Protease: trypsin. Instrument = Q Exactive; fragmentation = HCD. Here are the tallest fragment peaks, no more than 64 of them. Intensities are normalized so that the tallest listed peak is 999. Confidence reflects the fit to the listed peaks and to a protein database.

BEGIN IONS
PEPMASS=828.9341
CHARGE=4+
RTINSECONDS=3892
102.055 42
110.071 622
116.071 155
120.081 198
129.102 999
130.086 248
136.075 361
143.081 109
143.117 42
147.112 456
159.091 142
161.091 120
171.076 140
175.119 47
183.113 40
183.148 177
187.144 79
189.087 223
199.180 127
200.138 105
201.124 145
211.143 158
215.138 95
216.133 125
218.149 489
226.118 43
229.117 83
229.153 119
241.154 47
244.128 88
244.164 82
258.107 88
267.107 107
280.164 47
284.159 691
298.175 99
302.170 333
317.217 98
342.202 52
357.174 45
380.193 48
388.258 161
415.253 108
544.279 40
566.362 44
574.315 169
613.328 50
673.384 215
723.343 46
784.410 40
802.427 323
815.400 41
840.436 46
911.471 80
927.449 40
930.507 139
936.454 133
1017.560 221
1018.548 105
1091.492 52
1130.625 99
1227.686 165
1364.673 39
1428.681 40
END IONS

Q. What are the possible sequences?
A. STLIDKYDLSNLHEIASGGAPLSKEVGEAVAK (prob. 0.99)

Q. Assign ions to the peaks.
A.
ion	m/z
imm(E)	102.06
imm(H)	110.07
y1-H2O	129.10
y1-NH3	130.09
imm(Y)	136.08
y1	147.11
a2	161.09
b2-H2O	171.08
int(PL-CO)	183.15
int(TL-CO)	187.14
b2	189.09
y2-H2O	200.14
y2-NH3	201.12
int(PL)	211.14
int(TL)	215.14
int(SK)	216.13
y2	218.15
int(GAP)	226.12
int(ID)	229.12
int(DK)	244.13
int(GEA)	258.11
int(HE)	267.11
int(PLS-H2O)	280.16
b3-H2O	284.16
int(PLS)	298.18
b3	302.17
y3	317.22
int(LID)	342.20
int(VGEA)	357.17
int(LHE)	380.19
y4	388.26
b4	415.25
y6	574.32
y7	673.38
y8-H2O	784.41
y8	802.43
b14^2+	815.40
b8	936.45
y10	1017.56
y11	1130.63
y12	1227.69

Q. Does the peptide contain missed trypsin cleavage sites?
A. 2, namely after K6 and K24.

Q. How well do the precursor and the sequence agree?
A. -5.3 ppm, based on a calculated m/z of 828.9385.

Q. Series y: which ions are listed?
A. y1, y2, y3, y4, y6, y7, y8, y10, y11 and y12.